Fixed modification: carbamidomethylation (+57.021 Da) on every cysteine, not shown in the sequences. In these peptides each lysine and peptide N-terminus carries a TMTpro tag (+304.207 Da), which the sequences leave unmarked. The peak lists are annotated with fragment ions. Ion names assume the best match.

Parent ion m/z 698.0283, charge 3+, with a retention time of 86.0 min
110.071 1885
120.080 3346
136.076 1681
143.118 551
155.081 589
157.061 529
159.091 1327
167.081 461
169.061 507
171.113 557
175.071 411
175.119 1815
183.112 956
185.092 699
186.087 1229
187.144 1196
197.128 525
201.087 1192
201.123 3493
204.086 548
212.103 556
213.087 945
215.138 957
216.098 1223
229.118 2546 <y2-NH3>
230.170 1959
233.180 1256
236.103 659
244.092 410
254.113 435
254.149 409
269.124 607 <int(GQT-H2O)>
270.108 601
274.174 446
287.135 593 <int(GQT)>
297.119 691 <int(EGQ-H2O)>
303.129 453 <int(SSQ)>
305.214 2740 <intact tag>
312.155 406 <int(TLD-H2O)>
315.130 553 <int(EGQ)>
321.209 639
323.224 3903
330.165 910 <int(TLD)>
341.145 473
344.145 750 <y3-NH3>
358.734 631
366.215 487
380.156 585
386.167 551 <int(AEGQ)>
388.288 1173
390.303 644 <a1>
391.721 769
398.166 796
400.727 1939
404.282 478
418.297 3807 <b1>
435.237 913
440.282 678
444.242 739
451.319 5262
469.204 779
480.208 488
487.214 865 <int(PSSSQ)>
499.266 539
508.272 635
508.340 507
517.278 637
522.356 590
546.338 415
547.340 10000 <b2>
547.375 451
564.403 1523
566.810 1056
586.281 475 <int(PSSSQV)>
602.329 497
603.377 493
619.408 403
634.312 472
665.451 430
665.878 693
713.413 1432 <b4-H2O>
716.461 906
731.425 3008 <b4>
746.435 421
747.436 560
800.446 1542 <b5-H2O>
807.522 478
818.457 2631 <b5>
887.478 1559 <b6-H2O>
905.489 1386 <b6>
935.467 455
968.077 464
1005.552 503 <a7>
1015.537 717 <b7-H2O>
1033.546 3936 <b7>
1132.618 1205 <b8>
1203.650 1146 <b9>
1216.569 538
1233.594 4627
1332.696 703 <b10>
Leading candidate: IEPSSSQVAEGQTLDLN
Certainty: very strong, 99%
Close rivals: none
Modifications: only the fixed ones; Elemental formula: C82[13C]7H147N21[15N]2O34; Theoretical neutral mass: 2091.0656 Da; Error: -1.2 ppm; Intensity explained: 39%; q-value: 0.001; Organism: Homo sapiens; Precursor neutral mass: 2091.063 Da; Peptide ends: one end was not made by the enzyme

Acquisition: The sample under study is from Homo sapiens. Peptides were generated by digestion with trypsin. Recorded with HCD fragmentation (instrument: Orbitrap Exploris 480).